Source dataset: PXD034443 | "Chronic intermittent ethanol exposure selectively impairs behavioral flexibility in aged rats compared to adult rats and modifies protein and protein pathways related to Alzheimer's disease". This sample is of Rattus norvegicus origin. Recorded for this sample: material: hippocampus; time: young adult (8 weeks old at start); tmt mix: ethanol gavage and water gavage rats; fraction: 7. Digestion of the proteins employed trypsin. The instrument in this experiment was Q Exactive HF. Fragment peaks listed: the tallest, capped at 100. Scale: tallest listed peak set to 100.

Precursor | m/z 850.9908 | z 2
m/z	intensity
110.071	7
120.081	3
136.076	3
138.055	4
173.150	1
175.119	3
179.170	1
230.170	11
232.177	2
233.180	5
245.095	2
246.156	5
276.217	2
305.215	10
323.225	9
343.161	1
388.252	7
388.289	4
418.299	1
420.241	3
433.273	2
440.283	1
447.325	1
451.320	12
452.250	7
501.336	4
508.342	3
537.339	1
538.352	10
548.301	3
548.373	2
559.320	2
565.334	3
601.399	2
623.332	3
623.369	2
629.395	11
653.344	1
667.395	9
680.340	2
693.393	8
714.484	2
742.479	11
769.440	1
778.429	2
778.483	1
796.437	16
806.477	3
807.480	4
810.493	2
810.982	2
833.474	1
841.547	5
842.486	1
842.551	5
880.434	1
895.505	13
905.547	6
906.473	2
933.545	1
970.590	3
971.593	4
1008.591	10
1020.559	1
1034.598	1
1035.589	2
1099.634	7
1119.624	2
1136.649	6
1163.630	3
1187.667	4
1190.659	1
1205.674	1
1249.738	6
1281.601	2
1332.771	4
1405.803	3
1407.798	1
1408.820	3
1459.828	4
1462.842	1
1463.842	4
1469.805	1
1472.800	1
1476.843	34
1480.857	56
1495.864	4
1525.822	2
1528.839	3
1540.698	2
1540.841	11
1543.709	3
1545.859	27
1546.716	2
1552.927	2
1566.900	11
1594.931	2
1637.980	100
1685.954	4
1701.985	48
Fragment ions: 305.215 tag ion | 451.320 y1 | 452.250 b1 | 501.336 b2-CH4SO | 537.339 a2 | 538.352 y2 | 565.334 b2 | 629.395 b3-CH4SO | 667.395 y3 | 693.393 b3 | 742.479 b4-CH4SO | 778.429 y4-H2O | 778.483 a4 | 796.437 y4 | 806.477 b4 | 841.547 b5-CH4SO | 842.486 precursor-NH3^2+ | 842.551 b5-CH4SO M+1 | 895.505 y5 | 905.547 b5 | 970.590 b6-CH4SO | 1008.591 y6 | 1034.598 b6 | 1099.634 b7-CH4SO | 1119.624 y7-NH3 | 1136.649 y7 | 1163.630 b7 | 1249.738 y8
Putative peptide: (+304.21)-M(+15.99)LQLVEESK(+304.21)
How sure: high
Calculated mass: 1699.9676 Da
Precursor mass error: -0.3 ppm
Matched intensity: 28%
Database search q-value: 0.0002
Protein's organism: Rattus norvegicus